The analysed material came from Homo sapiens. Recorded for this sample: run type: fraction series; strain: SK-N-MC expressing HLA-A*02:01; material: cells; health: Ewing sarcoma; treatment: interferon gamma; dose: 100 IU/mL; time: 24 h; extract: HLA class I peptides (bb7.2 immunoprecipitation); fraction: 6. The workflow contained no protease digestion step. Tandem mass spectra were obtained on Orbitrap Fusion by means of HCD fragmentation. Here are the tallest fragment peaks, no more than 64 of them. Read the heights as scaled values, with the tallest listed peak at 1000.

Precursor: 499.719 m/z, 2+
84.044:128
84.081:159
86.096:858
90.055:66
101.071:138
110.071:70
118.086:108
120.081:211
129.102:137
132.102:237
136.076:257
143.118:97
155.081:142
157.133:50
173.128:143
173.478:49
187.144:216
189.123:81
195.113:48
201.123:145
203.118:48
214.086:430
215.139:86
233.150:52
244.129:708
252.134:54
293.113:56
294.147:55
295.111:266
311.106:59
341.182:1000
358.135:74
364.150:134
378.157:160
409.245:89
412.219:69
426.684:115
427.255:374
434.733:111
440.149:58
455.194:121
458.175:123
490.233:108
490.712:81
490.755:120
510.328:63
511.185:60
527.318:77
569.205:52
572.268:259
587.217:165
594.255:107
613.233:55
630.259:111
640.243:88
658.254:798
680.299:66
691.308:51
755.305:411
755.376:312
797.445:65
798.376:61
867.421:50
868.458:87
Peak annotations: 84.04 [immonium E-18] | 90.06 [y1] | 120.08 [immonium F] | 136.08 [immonium Y] | 244.13 [y3] | 252.13 [PPG internal] | 295.11 [b2] | 341.18 [y4] | 364.15 [YEA internal] | 412.22 [y5] | 440.15 [M[+15.9949]YE internal] | 458.18 [b3] | 490.71 [precursor-18^2] | 511.19 [M[+15.9949]YEA internal] | 569.21 [b4-18] | 587.22 [b4] | 594.26 [b5-64] | 630.26 [a5] | 640.24 [b5-18] | 658.25 [b5] | 691.31 [b6-64] | 755.31 [b6]
Putative IDs:
#1 FM[+15.9949]YEAPPGA (secure, 99%)
Calculated monoisotopic mass: 997.4215 Da
Explained intensity: 46%
Bond coverage: 6 of 8
Protein: Corepressor interacting with RBPJ 1 (CIR1, Q86X95)
Residues: 70-78
Observed mass: 997.423 Da